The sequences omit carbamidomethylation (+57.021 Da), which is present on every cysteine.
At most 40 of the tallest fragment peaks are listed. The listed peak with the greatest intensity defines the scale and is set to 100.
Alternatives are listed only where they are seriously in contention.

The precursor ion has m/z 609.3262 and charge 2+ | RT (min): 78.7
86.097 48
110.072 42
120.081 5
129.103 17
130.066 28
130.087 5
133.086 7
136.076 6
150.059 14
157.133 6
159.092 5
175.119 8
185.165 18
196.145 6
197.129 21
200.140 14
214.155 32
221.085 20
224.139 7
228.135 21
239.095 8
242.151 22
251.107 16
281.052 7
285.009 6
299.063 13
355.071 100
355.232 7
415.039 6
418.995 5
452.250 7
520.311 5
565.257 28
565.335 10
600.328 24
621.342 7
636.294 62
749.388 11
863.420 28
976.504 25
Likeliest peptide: QLLNIASSSER (confidence 99%)
Elemental formula: C50H88N16O19 | Precursor error: -2.7 ppm | Share of listed intensity explained: 47% | Bond coverage: 5 of 10 | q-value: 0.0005 | Protein: RNA polymerase sigma-54 factor (rpoN, P56143) | Organism: Helicobacter pylori | Residues the ladder does not order: Q1-L2, N4-I5, S7-E10
Peak identities: 636.294 -> y6 | 86.097 -> immonium L/I | 214.155 -> a2 | 565.257 -> y5 | 863.420 -> y8 | 976.504 -> y9 | 600.328 -> prec-H2O(2+) | 242.151 -> b2 | 228.135 -> int LN | 200.140 -> int LN-CO | 565.335 -> b5-NH3 | 175.119 -> y1 | 355.232 -> b3 | 224.139 -> b2-H2O | 452.250 -> b4-NH3

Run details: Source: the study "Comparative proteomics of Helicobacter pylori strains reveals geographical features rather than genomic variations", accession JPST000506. Sample details: organism: Helicobacter pylori. Proteolysis: trypsin.